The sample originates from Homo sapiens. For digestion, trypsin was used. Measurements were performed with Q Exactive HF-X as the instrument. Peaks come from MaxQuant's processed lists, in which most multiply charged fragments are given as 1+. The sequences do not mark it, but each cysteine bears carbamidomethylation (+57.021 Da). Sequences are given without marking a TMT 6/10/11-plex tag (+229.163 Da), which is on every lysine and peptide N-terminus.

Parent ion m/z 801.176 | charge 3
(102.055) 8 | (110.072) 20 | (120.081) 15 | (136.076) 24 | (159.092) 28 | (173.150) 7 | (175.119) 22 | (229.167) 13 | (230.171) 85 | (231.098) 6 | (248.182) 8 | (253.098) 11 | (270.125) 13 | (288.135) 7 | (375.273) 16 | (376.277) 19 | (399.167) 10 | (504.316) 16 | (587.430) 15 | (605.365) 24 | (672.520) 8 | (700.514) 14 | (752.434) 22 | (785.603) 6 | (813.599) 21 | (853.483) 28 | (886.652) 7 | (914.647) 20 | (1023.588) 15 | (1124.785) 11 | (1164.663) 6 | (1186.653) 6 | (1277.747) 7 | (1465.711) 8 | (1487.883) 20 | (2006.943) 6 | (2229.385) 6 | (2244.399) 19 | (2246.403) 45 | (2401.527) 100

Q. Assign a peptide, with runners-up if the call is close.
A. KILTPIIFKEENLR (confidence 0.99)

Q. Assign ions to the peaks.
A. {"E immonium": 102.055, "F immonium": 120.081, "y1": 175.119, "intact tag": 230.171, "b1": 587.430, "a2": 672.520, "b2": 700.514, "a3": 785.603, "b3": 813.599, "a4": 886.652, "b4": 914.647, "b6": 1124.785, "y7": 1164.663, "y8": 1277.747, "y10": 1487.883, "prec": 2401.527}

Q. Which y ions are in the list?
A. y1, y7, y8 and y10.

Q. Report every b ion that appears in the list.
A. b1, b2, b3, b4 and b6.